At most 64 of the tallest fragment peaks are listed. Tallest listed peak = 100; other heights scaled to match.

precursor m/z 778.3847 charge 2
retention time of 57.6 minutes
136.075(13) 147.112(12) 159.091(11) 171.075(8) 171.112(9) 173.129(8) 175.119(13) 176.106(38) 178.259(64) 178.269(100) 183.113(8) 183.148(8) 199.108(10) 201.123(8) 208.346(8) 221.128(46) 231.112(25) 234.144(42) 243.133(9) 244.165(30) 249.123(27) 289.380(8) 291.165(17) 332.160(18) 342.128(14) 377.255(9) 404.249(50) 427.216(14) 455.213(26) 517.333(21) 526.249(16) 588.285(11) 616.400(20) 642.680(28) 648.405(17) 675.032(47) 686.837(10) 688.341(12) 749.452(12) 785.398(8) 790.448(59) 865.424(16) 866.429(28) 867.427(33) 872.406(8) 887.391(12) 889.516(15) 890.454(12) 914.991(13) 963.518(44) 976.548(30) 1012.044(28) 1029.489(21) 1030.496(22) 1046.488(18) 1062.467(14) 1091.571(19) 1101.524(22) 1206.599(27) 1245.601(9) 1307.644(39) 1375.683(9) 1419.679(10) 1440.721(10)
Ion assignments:
y1	147.112
a2	221.128
b2-H2O	231.112
y2	234.144
b2	249.123
b3-H2O	332.160
y4	404.249
y5	517.333
y6	616.400
y7	790.448
y8	889.516
y9	976.548
y10	1091.571
y11	1206.599
y12	1307.644
Best candidate: FTTDDSVC(+71.04)VLGISK
Assignment confidence: 90%
Modified residues: propionamide on C8
Precursor error: -3.3 ppm
Bond coverage: 11 of 13
Protein match: ATP-dependent 6-phosphofructokinase (PFKP, A0A8I5N1Y0)
Residues: 745-758
Observed mass: 1554.755 Da
Residues whose order the peaks leave open: F1-T2, G11-I12

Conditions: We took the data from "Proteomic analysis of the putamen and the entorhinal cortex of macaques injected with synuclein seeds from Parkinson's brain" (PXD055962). Sample details: organism: Papio (baboon). Proteins were cut into peptides with trypsin. These are HCD spectra acquired on Orbitrap Fusion Lumos.